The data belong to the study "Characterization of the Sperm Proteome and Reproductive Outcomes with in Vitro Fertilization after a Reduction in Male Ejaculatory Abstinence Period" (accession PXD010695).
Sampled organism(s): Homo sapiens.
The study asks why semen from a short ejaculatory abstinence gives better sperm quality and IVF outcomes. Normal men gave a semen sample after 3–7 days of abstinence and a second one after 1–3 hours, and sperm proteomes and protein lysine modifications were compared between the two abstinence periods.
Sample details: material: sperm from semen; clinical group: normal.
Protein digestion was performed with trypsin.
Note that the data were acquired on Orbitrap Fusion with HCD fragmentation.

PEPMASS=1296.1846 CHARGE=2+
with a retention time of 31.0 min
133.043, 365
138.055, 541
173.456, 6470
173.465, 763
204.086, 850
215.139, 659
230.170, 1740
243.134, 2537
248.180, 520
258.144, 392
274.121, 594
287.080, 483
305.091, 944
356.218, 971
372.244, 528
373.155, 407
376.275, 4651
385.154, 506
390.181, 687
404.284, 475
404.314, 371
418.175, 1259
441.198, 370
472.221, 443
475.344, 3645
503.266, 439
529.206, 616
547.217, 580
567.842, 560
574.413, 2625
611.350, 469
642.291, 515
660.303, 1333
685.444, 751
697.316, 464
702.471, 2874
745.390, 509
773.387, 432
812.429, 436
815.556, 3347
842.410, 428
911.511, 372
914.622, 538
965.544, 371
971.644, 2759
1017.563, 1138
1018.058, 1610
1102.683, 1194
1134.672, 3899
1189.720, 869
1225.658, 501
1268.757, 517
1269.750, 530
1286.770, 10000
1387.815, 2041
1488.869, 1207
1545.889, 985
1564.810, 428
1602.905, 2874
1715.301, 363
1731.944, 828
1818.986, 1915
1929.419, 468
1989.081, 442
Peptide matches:
* IELC(cam)SGLSEGGTTPSMGVLQVVK(tmt), probability 99%
PTMs: carbamidomethylation on C4 and a TMT 6/10/11-plex tag on K23
Formula: C108[13C]4H192N27[15N]O37S2
Precursor mass error: -0.1 ppm
Matched intensity: 70%
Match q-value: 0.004
Fragment matches:
133.043, 365 [Imm-C(cam)]
138.055, 541 [?]
173.456, 6470 [?]
173.465, 763 [?]
204.086, 850 [?]
215.139, 659 [a2]
230.170, 1740 [intact tag]
243.134, 2537 [b2]
248.180, 520 [?]
258.144, 392 [int(SGL)]
274.121, 594 [int(LC(cam))]
287.080, 483 [int(C(cam)SG-H2O)]
305.091, 944 [int(C(cam)SG)]
356.218, 971 [b3]
372.244, 528 [?]
373.155, 407 [int(PSMG)]
376.275, 4651 [y1]
385.154, 506 [?]
390.181, 687 [?]
404.284, 475 [?]
404.314, 371 [?]
418.175, 1259 [int(LC(cam)SG)]
441.198, 370 [?]
472.221, 443 [int(PSMGV)]
475.344, 3645 [y2]
503.266, 439 [?]
529.206, 616 [?]
547.217, 580 [?]
567.842, 560 [?]
574.413, 2625 [y3]
611.350, 469 [?]
642.291, 515 [b6-H2O]
660.303, 1333 [b6]
685.444, 751 [y4-NH3]
697.316, 464 [?]
702.471, 2874 [y4]
745.390, 509 [a7]
773.387, 432 [b7]
812.429, 436 [?]
815.556, 3347 [y5]
842.410, 428 [b8-H2O]
911.511, 372 [?]
914.622, 538 [y6]
965.544, 371 [?]
971.644, 2759 [y7]
1017.563, 1138 [?]
1018.058, 1610 [?]
1102.683, 1194 [y8]
1134.672, 3899 [?]
1189.720, 869 [y9]
1225.658, 501 [?]
1268.757, 517 [y10-H2O]
1269.750, 530 [y10-NH3]
1286.770, 10000 [y10]
1387.815, 2041 [y11]
1488.869, 1207 [y12]
1545.889, 985 [y13]
1564.810, 428 [?]
1602.905, 2874 [y14]
1715.301, 363 [?]
1731.944, 828 [y15]
1818.986, 1915 [y16]
1929.419, 468 [?]
1989.081, 442 [y18]